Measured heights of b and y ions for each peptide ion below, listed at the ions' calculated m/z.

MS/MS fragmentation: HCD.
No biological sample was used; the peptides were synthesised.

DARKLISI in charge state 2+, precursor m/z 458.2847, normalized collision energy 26
#1 mz 784.47 intens 12 = b7
#2 mz 697.44 intens 100 = b6
#3 mz 584.35 intens 29 = b5
#4 mz 573.40 intens 2 = y5
#5 mz 471.27 intens 8 = b4
#6 mz 400.77 intens 95 = y7(2+)
#7 mz 392.74 intens 42 = b7(2+)
#8 mz 365.25 intens 3 = y6(2+)
#9 mz 349.22 intens 36 = b6(2+)
#10 mz 343.17 intens 3 = b3
#11 mz 332.22 intens 4 = y3
#12 mz 292.68 intens 3 = b5(2+)
#13 mz 219.13 intens 97 = y2
#14 mz 187.07 intens 2 = b2
#15 mz 132.10 intens 15 = y1

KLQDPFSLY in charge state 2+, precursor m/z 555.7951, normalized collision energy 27
#1 mz 929.51 intens 100 = b8
#2 mz 816.43 intens 73 = b7
#3 mz 741.35 intens 4 = y6
#4 mz 729.39 intens 20 = b6
#5 mz 626.32 intens 7 = y5
#6 mz 582.32 intens 3 = b5
#7 mz 485.27 intens 16 = b4
#8 mz 465.26 intens 4 = b8(2+)
#9 mz 408.72 intens 7 = b7(2+)
#10 mz 382.20 intens 3 = y3
#11 mz 370.24 intens 9 = b3
#12 mz 295.17 intens 23 = y2
#13 mz 242.19 intens 4 = b2
#14 mz 182.08 intens 94 = y1

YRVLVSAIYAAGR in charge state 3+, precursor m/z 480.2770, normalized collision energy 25
#1 mz 1065.61 intens 1 = b9
#2 mz 907.50 intens 1 = y9
#3 mz 902.55 intens 34 = b8
#4 mz 808.43 intens 4 = y8
#5 mz 789.46 intens 66 = b7
#6 mz 721.40 intens 4 = y7
#7 mz 718.42 intens 9 = b6
#8 mz 650.36 intens 15 = y6
#9 mz 631.39 intens 8 = b5
#10 mz 568.83 intens 1 = b10(2+)
#11 mz 537.28 intens 100 = y5
#12 mz 533.31 intens 2 = b9(2+)
#13 mz 532.32 intens 5 = b4
#14 mz 454.25 intens 1 = y9(2+)
#15 mz 451.78 intens 3 = b8(2+)
#16 mz 419.24 intens 1 = b3
#17 mz 404.72 intens 1 = y8(2+)
#18 mz 395.23 intens 10 = b7(2+)
#19 mz 374.21 intens 53 = y4
#20 mz 359.72 intens 2 = b6(2+)
#21 mz 325.68 intens 5 = y6(2+)
#22 mz 320.17 intens 1 = b2
#23 mz 316.20 intens 1 = b5(2+)
#24 mz 303.18 intens 25 = y3
#25 mz 269.14 intens 15 = y5(2+)
#26 mz 266.67 intens 1 = b4(2+)
#27 mz 232.14 intens 5 = y2
#28 mz 187.61 intens 1 = y4(2+)
#29 mz 175.12 intens 3 = y1

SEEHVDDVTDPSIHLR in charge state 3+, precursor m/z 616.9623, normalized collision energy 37
#1 mz 1127.45 intens 7 = b10
#2 mz 1012.42 intens 1 = b9
#3 mz 938.51 intens 5 = y8
#4 mz 911.37 intens 15 = b8
#5 mz 837.46 intens 9 = y7
#6 mz 812.31 intens 59 = b7
#7 mz 722.43 intens 100 = y6
#8 mz 697.28 intens 10 = b6
#9 mz 625.38 intens 49 = y5
#10 mz 582.25 intens 19 = b5
#11 mz 538.35 intens 23 = y4
#12 mz 506.71 intens 2 = b9(2+)
#13 mz 483.18 intens 32 = b4
#14 mz 456.19 intens 2 = b8(2+)
#15 mz 425.26 intens 30 = y3
#16 mz 419.23 intens 2 = y7(2+)
#17 mz 406.66 intens 6 = b7(2+)
#18 mz 361.72 intens 41 = y6(2+)
#19 mz 313.19 intens 4 = y5(2+)
#20 mz 288.20 intens 11 = y2
#21 mz 269.68 intens 3 = y4(2+)
#22 mz 217.08 intens 10 = b2
#23 mz 213.13 intens 7 = y3(2+)
#24 mz 175.12 intens 26 = y1

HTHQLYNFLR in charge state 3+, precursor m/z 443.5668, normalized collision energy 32
#1 mz 953.52 intens 8 = y7
#2 mz 894.42 intens 2 = b7
#3 mz 825.46 intens 25 = y6
#4 mz 780.38 intens 2 = b6
#5 mz 712.38 intens 90 = y5
#6 mz 617.32 intens 16 = b5
#7 mz 549.31 intens 88 = y4
#8 mz 545.79 intens 2 = y8(2+)
#9 mz 521.25 intens 1 = b8(2+)
#10 mz 504.23 intens 42 = b4
#11 mz 447.71 intens 4 = b7(2+)
#12 mz 435.27 intens 34 = y3
#13 mz 390.69 intens 2 = b6(2+)
#14 mz 376.17 intens 28 = b3
#15 mz 356.69 intens 1 = y5(2+)
#16 mz 309.16 intens 21 = b5(2+)
#17 mz 288.20 intens 16 = y2
#18 mz 252.62 intens 100 = b4(2+)
#19 mz 239.11 intens 23 = b2
#20 mz 188.59 intens 9 = b3(2+)
#21 mz 175.12 intens 38 = y1

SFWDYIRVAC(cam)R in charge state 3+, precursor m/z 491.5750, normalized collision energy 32
#1 mz 693.34 intens 4 = y10(2+)
#2 mz 619.81 intens 100 = y9(2+)
#3 mz 526.77 intens 24 = y8(2+)
#4 mz 505.26 intens 2 = y4
#5 mz 469.26 intens 25 = y7(2+)
#6 mz 406.19 intens 1 = y3
#7 mz 387.72 intens 1 = y6(2+)
#8 mz 335.15 intens 1 = y2
#9 mz 331.18 intens 1 = y5(2+)
#10 mz 235.11 intens 5 = b2
#11 mz 175.12 intens 3 = y1

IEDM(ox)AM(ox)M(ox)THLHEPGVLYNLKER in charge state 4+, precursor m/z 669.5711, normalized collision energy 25
#1 mz 1188.67 intens 7 = y10
#2 mz 935.53 intens 5 = y7
#3 mz 870.87 intens 8 = b15(2+)
#4 mz 854.73 intens 34 = y21(3+)
#5 mz 834.39 intens 7 = b21(3+)
#6 mz 822.45 intens 9 = y6
#7 mz 811.72 intens 100 = y20(3+)
#8 mz 791.37 intens 15 = b20(3+)
#9 mz 773.37 intens 17 = y19(3+)
#10 mz 744.30 intens 7 = b12(2+)
#11 mz 727.89 intens 6 = y12(2+)
#12 mz 724.36 intens 29 = y18(3+)
#13 mz 700.68 intens 16 = y17(3+)
#14 mz 659.38 intens 15 = y5
#15 mz 651.67 intens 5 = y16(3+)
#16 mz 602.66 intens 2 = y15(3+)
#17 mz 594.84 intens 33 = y10(2+)
#18 mz 580.92 intens 3 = b15(3+)
#19 mz 576.23 intens 2 = b5
#20 mz 568.98 intens 2 = y14(3+)
#21 mz 547.90 intens 4 = b14(3+)
#22 mz 545.34 intens 4 = y4
#23 mz 505.20 intens 5 = b4
#24 mz 485.60 intens 2 = y12(3+)
#25 mz 468.27 intens 7 = y7(2+)
#26 mz 432.26 intens 6 = y3
#27 mz 411.73 intens 8 = y6(2+)
#28 mz 358.16 intens 14 = b3
#29 mz 330.20 intens 3 = y5(2+)
#30 mz 304.16 intens 2 = y2
#31 mz 243.13 intens 73 = b2
#32 mz 175.12 intens 6 = y1

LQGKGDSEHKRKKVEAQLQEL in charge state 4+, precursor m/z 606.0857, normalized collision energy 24
#1 mz 1017.07 intens 2 = b18(2+)
#2 mz 960.52 intens 6 = b17(2+)
#3 mz 896.49 intens 2 = b16(2+)
#4 mz 770.08 intens 1 = y20(3+)
#5 mz 764.08 intens 85 = b20(3+)
#6 mz 727.40 intens 2 = y19(3+)
#7 mz 721.07 intens 100 = b19(3+)
#8 mz 682.87 intens 1 = b12(2+)
#9 mz 678.38 intens 51 = b18(3+)
#10 mz 640.69 intens 21 = b17(3+)
#11 mz 608.34 intens 1 = y15(3+)
#12 mz 599.31 intens 2 = b6
#13 mz 598.00 intens 2 = b16(3+)
#14 mz 574.32 intens 1 = b15(3+)
#15 mz 502.29 intens 2 = y4
#16 mz 498.28 intens 1 = b13(3+)
#17 mz 476.73 intens 1 = b9(2+)
#18 mz 427.27 intens 1 = b4
#19 mz 389.20 intens 2 = y3
#20 mz 299.17 intens 1 = b3
#21 mz 261.14 intens 9 = y2
#22 mz 242.15 intens 8 = b2
#23 mz 132.10 intens 23 = y1

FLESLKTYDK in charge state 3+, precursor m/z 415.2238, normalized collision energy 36
#1 mz 983.50 intens 16 = y8
#2 mz 854.46 intens 35 = y7
#3 mz 767.43 intens 11 = y6
#4 mz 654.35 intens 51 = y5
#5 mz 548.80 intens 3 = y9(2+)
#6 mz 526.25 intens 100 = y4
#7 mz 427.73 intens 14 = y7(2+)
#8 mz 425.20 intens 41 = y3
#9 mz 384.22 intens 3 = y6(2+)
#10 mz 327.68 intens 3 = y5(2+)
#11 mz 262.14 intens 73 = y2
#12 mz 261.16 intens 19 = b2
#13 mz 147.11 intens 63 = y1